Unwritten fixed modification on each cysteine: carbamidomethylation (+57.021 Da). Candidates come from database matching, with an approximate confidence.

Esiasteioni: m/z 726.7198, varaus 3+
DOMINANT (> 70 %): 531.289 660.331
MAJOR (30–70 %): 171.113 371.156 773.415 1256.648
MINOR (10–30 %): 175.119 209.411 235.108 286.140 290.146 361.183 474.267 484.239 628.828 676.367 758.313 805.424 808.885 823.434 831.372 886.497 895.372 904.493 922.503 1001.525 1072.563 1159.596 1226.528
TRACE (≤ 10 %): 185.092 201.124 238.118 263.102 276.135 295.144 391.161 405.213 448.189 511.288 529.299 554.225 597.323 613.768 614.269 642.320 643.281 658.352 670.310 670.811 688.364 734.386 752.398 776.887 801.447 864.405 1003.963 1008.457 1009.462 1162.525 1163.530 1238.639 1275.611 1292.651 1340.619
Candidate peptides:
- AVTGSLFFVPSADLLEGLADR (almost certain)
Mods: none
Precursor mass error: +0.3 ppm
Matched intensity: 73%
Bonds covered: 16 of 20
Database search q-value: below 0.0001
Protein: Dyp-type peroxidase (H16_B0946, Q0K2N7)
Location: 293-313
Order not fixed by the main ion series: A1-V2, T3-L6
Fragment matches: 171.113 b_2, 175.119 y_1, 185.092 int(PS), 201.124 int(VT), 290.146 y_2, 295.144 int(FF), 361.183 y_3, 371.156 int(PSAD), 405.213 int(GSLF), 474.267 y_4, 484.239 int(PSADL), 511.288 b_6-H2O, 529.299 b_6, 531.289 y_5, 597.323 int(PSADLL), 628.828 y_12^2, 642.320 y_6-H2O, 658.352 b_7-H2O, 660.331 y_6, 676.367 b_7, 773.415 y_7, 805.424 b_8-H2O, 823.434 b_8, 886.497 y_8, 904.493 b_9-H2O, 922.503 b_9, 1001.525 y_9, 1072.563 y_10, 1159.596 y_11, 1238.639 y_12-H2O, 1256.648 y_12, 1292.651 b_13
Looks chimeric with: GIDFQYLLSMIHDSFM(+15.99)SR/3 at m/z 726.01, with 286.140 b_3, 758.313 y_6, 895.372 y_7, 1008.457 y_8, 1226.528 y_10

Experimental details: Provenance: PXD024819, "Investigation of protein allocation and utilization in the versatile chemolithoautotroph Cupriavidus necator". Sample: Cupriavidus necator H16. Conditions of this sample: strain: H16 (DSM 428); genome: GCA_000009285.2; material: whole cells; setting: chemostat steady state; medium: minimal medium, ammonium limitation (fructose carbon source); dilution rate: 0.20 per hour. The digest was prepared with trypsin. Mass spectrometer: Q Exactive HF. Fragmentation method: HCD.